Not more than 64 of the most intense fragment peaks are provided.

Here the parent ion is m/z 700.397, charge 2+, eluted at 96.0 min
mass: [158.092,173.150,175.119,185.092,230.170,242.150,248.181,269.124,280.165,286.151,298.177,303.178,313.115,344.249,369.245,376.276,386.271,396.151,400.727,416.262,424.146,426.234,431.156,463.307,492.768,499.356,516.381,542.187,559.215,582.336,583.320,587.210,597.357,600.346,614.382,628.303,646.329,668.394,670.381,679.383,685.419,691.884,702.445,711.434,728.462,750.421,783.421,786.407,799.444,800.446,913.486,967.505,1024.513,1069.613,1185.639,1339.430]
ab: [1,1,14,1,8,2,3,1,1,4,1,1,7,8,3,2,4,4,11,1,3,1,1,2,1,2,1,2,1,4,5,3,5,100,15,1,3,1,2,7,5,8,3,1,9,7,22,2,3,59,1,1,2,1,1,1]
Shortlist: {"(tmt)-RLDADPSLQR": "almost certain, 99%"}
Chemical formula: C56[13C]4H103N18[15N]O19
Neutral mass: 1398.779 Da
Peptide ends: one end was not made by the enzyme
Order not fixed by the main ion series: P6-S7
Explained peaks:
175.119 y(1)
303.178 y(2)
416.262 y(3)
600.346 y(5)
786.407 y(7)
386.271 b(1)
499.356 b(2)
614.382 b(3)
685.419 b(4)
800.446 b(5)
400.727 b(5)++
492.768 b(7)++
158.092 y(1)-NH3
286.151 y(2)-NH3
582.336 y(5)-H2O
583.320 y(5)-NH3
597.357 b(3)-NH3
668.394 b(4)-NH3
783.421 b(5)-NH3
967.505 b(7)-NH3
691.884 p-NH3++
185.092 int. PS
242.150 int. LQ
280.165 int. PSL-H2O
298.177 int. PSL
426.234 int. PSLQ
230.170 intact tag

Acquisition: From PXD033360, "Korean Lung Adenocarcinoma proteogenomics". The origin of the sample is Homo sapiens. Cryo-pulverized tissue lysed in 8 M urea, reduced, alkylated, LysC/trypsin digested, TMT 10-plex labelled, high-pH reversed-phase fractionated (24 fractions), nanoLC C18 50 cm, 180 min gradient, Q Exactive DDA HCD. Sample details: material: lung tissue; clinical group: never-smoker lung adenocarcinoma without EGFR or ALK alteration; extract: tryptic peptides, high-pH reversed-phase fraction, global proteome; fraction: 7. The protease here was trypsin. Acquisition: HCD on Q Exactive.